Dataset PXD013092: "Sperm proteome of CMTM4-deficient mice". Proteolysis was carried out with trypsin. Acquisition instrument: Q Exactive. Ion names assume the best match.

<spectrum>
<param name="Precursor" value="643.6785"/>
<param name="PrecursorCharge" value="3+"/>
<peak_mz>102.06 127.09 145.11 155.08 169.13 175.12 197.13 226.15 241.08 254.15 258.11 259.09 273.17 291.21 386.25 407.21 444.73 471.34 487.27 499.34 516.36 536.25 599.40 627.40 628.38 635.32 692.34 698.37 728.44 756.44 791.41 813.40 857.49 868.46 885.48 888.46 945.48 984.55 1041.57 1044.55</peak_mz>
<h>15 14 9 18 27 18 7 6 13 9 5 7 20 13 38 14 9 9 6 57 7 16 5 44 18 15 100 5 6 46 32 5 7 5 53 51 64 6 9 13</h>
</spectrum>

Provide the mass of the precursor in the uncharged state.
With 1.00728 as the proton mass, (m/z − 1.00728) × 3 = 1928.014 Da.

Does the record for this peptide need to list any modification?
Affirmative: an iTRAQ 4-plex tag on the N-terminus.

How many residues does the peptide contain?
The peptide has 16 residues.

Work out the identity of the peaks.
| m/z | ion |
|---|---|
| 102.06 | imm E |
| 127.09 | int(GP-CO) |
| 145.11 | tag ion |
| 155.08 | int(GP) |
| 169.13 | int(PV-CO) |
| 175.12 | y1 |
| 197.13 | int(PV) |
| 241.08 | int(EE-H2O) |
| 254.15 | int(VGP) |
| 258.11 | int(QE) |
| 259.09 | int(EE) |
| 273.17 | b1 |
| 386.25 | b2 |
| 407.21 | y3 |
| 444.73 | y8^2 |
| 471.34 | a3 |
| 499.34 | b3 |
| 536.25 | y4 |
| 599.40 | a4 |
| 627.40 | b4 |
| 635.32 | y5 |
| 692.34 | y6 |
| 728.44 | a5 |
| 756.44 | b5 |
| 791.41 | y7 |
| 857.49 | a6 |
| 868.46 | b6-NH3 |
| 885.48 | b6 |
| 888.46 | y8 |
| 945.48 | y9 |
| 984.55 | b7 |
| 1041.57 | b8 |
| 1044.55 | y10 |

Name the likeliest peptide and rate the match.
(itraq4)-QLLQEEVGPVGVETMR (firm, 99%)

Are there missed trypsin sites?
None were missed.

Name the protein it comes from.
Probable D-lactate dehydrogenase, mitochondrial (Ldhd, Q7TNG8), residues 451 to 466.